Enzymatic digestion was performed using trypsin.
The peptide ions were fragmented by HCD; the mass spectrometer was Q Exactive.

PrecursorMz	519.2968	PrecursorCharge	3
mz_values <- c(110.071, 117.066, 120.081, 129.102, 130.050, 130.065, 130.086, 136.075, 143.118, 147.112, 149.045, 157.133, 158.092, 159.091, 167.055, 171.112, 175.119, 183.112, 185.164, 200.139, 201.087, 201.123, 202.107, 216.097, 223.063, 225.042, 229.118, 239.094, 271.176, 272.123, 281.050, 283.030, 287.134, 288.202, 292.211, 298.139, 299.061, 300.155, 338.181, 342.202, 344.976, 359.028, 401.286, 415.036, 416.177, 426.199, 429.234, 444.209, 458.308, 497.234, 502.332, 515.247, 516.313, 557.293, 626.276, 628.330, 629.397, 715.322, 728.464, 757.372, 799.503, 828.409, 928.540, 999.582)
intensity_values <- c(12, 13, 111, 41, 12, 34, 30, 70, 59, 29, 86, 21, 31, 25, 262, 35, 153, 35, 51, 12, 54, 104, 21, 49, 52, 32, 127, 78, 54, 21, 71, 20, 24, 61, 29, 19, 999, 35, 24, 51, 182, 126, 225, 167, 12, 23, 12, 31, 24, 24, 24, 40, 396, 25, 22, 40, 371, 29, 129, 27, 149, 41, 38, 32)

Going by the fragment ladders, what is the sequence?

Precursor (3+) at m/z 519.2968: neutral mass 1554.869 Da.

y series | from C-terminus | start H2O + H+ (19.018):
y1 175.119: +156.101 = R
y2 288.202: +113.083 = L/I
y3 401.286: +113.084 = L/I
y4 516.313: +115.027 = D
y5 629.397: +113.084 = L/I
y6 728.464: +99.067 = V
y7 799.503: +71.039 = A
y8 928.540: +129.037 = E
y9 999.582: +71.042 = A
The whole peptide (MH+) lies 556.29 above the last y ion, matching a gap that this step does not resolve

Beginning at a proton (1.007), read the b ions from the N-terminus:
b2 229.118: +228.111 = possibly D + L/I, or E + V, or M + P
b3 342.202: +113.084 = L/I
b4 429.234: +87.032 = S
b5 557.293: +128.059 = Q
b6 628.330: +71.037 = A
b7 757.372: +129.042 = E
b8 828.409: +71.037 = A

What the steps support is [228.111]LSQAEAVLDLLR; they leave the rest open. Each L may be isoleucine.

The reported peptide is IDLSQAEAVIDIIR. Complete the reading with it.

228.111 = ID (calculated 228.111)
Its calculated mass is 1554.862 Da, and the precursor gives 1554.869.

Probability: 0.99
Peaks accounted for:
158.092,y1-NH3
175.119,y1
201.123,a2
229.118,b2
271.176,y2-NH3
272.123,internal AEA
287.134,internal SQA
288.202,y2
300.155,internal EAV
342.202,b3
401.286,y3
416.177,internal SQAE
429.234,b4
444.209,internal DLSQ
516.313,y4
557.293,b5
628.330,b6
629.397,y5
728.464,y6
757.372,b7
799.503,y7
828.409,b8
928.540,y8
999.582,y9